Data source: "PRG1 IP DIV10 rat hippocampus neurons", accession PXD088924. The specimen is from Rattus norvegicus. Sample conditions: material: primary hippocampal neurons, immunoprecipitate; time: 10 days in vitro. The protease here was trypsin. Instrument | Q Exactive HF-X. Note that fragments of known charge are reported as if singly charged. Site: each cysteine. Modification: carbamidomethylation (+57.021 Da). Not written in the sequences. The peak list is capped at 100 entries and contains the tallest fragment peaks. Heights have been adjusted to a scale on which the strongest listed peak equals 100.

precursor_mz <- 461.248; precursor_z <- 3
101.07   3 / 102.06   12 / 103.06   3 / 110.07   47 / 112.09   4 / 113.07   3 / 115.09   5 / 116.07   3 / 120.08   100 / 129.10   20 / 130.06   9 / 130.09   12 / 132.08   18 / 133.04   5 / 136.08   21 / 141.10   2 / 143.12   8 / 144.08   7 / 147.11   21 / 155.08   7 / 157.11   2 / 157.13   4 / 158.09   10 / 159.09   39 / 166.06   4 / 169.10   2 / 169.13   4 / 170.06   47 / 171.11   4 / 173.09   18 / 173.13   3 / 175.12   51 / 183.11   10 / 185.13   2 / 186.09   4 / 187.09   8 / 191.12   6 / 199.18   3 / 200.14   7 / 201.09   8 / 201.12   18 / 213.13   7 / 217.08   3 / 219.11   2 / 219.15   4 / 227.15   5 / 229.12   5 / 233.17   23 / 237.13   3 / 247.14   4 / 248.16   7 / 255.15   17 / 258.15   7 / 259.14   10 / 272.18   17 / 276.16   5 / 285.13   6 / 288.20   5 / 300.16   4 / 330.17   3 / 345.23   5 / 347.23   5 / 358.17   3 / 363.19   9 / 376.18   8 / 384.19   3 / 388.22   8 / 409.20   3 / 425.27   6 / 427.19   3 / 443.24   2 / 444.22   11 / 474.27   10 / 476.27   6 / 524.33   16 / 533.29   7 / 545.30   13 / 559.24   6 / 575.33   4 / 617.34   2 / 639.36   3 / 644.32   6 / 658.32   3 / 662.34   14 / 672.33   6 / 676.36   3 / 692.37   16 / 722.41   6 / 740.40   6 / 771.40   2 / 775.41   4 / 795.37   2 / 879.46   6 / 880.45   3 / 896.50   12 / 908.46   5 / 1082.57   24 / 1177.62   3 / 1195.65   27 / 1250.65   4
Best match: WIADRTDVHIR - confident, 99%
PTMs: none; Calculated mass: 1380.7262 Da; Backbone bonds with an ion: 9 of 10; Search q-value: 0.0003; Protein's organism: Rattus norvegicus; Measured neutral mass: 1380.722 Da; Order not fixed by the main ion series: A3-D4
Interpreted peaks: {"imm(H)": 110.07, "imm(R-NH3)": 112.09, "y1-H2O": 157.11, "y1-NH3": 158.09, "imm(W)": 159.09, "y1": 175.12, "y3++": 213.13, "a2": 272.18, "y2": 288.20, "int(IAD)": 300.16, "b6-H2O++": 363.19, "int(ADRT)": 444.22, "y4": 524.33, "y5": 639.36, "y6": 740.40, "y7": 896.50, "y9": 1082.57, "y10": 1195.65}